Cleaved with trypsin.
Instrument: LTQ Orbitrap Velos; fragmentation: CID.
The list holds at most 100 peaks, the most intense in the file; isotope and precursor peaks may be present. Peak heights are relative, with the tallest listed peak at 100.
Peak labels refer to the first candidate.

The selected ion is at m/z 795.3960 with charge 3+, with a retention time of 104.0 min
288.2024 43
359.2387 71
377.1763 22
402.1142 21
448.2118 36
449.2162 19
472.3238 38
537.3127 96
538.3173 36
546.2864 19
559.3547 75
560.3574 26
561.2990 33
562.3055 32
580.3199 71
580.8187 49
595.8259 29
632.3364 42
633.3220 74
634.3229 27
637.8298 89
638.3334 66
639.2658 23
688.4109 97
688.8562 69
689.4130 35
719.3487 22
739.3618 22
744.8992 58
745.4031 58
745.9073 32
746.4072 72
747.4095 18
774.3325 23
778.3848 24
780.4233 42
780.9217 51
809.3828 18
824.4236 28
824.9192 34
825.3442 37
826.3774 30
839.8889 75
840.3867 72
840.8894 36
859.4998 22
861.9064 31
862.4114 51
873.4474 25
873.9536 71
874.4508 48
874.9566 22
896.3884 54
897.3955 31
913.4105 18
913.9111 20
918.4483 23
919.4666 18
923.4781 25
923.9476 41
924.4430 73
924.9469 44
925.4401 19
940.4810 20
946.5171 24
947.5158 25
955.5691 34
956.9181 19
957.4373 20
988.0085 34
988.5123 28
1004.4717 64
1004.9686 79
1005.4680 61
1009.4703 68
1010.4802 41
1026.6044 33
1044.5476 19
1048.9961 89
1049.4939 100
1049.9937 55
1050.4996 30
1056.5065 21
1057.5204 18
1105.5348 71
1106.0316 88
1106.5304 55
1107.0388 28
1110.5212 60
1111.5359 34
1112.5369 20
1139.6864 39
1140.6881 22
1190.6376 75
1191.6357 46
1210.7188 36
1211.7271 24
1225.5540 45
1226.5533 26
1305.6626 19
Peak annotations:
- 288.2024: y2 +IR
- 359.2387: y3 +A
- 472.3238: y4 +L
- 559.3547: y5 +S
- 688.4109: y6 +E
- 580.3199: y11 2+
- 637.8298: y12 2+ +D
- 744.8992: y14 2+ +LT
- 780.4233: y15 2+ +A
- 873.4474: y16 2+ +W
- 639.2658: b6
- 825.3442: b7 +W
- 896.3884: b8 +A
- 1009.4703: b9 +L
- 1110.5212: b10 +T
- 1225.5540: b11 +D
- 1044.5476: y10-H2O
- 560.3574: y5 isotope
- 580.8187: y11 2+ isotope
- 638.3334: y12 2+ isotope
- 689.4130: y6 isotope
- 745.4031: y14 2+ isotope
- 745.9073: y14 2+ 2nd isotope
- 780.9217: y15 2+ isotope
- 897.3955: b8 isotope
- 1010.4802: b9 isotope
- 1226.5533: b11 isotope
Peptide: AAGEYFWALTDPSSSLESLAIR
Probability: 99%
Not ruled out: nothing close
Mods: none | Monoisotopic mass: 2383.1696 Da | Intensity explained: 32% | Cleavages seen: 11 of 21 | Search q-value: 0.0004 | Observed mass: 2383.166 Da | Residues the ladder does not order: A1-F6, P12-L16, I21-R22